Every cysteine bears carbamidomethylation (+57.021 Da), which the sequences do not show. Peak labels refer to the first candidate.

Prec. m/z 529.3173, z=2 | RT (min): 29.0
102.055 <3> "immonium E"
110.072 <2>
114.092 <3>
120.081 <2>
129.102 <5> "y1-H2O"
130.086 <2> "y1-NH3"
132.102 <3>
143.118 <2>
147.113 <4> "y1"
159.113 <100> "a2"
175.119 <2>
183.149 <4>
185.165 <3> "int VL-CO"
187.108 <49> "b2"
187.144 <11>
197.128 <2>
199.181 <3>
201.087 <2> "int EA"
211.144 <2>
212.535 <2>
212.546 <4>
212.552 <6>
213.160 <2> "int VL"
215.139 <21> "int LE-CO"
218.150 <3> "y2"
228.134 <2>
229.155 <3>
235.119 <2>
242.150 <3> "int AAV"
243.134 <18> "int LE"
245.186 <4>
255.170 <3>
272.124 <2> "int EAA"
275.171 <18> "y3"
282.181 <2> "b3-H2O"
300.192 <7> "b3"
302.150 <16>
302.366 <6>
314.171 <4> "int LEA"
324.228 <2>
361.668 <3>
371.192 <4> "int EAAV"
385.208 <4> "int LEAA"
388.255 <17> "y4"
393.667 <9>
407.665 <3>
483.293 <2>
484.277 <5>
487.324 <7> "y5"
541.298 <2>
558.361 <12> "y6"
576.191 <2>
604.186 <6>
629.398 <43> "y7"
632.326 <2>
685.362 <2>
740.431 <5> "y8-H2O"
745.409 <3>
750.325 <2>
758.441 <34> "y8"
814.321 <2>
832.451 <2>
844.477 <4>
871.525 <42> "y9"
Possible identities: {"SVLEAAVIGAK": "65%", "SVIEAAVIGAK": "35%"}
Leucine and isoleucine cannot be told apart here.
Measured neutral mass: 1056.620 Da

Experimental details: Species sampled: Legionella pneumophila. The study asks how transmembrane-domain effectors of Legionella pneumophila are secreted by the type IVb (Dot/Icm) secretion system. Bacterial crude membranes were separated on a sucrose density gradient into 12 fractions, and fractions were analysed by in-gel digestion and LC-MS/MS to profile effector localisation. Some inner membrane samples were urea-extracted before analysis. The protease used was trypsin. Fragmentation by HCD; spectra measured on Q Exactive.